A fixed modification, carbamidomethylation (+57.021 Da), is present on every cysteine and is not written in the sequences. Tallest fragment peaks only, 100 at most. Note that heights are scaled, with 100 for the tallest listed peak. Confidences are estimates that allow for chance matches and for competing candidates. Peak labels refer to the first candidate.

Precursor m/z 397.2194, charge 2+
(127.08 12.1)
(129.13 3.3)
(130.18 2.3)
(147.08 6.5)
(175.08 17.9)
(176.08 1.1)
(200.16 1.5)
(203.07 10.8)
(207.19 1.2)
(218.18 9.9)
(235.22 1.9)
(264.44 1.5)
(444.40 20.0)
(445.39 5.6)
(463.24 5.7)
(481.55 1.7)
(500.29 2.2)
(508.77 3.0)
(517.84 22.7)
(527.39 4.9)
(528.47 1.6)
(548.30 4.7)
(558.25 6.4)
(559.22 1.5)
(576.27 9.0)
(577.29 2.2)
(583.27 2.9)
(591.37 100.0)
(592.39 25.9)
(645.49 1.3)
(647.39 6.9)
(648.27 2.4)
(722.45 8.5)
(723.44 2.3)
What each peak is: 147.08 [y1+], 218.18 [y2+], 444.40 [y4+], 591.37 [y5+], 722.45 [y6+], 203.07 [b2+], 463.24 [b4+], 576.27 [b5+], 647.39 [b6+], 129.13 [y1-H2O+], 200.16 [y2-H2O+], 558.25 [b5-H2O+], 175.08 [a2+], 548.30 [a5+], 445.39 [y4+ isotope], 559.22 [b5-H2O+ isotope], 577.29 [b5+ isotope], 592.39 [y5+ isotope], 648.27 [b6+ isotope], 723.44 [y6+ isotope]
Best hit: AMM[Oxidation]LLAK [99%]
Modifications: oxidation on M3; Calculated monoisotopic mass: 792.4238 Da; Precursor mass error: +0.6 ppm; Explained intensity: 81%; Species: Bdellovibrio bacteriovorus; Observed mass: 792.424 Da; Order not shown by the fragments: none

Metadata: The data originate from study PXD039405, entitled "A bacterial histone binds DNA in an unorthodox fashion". Proteins were proteolysed with trypsin. The method of fragmentation was CID. The fragment scans are low resolution (about ±0.5 m/z).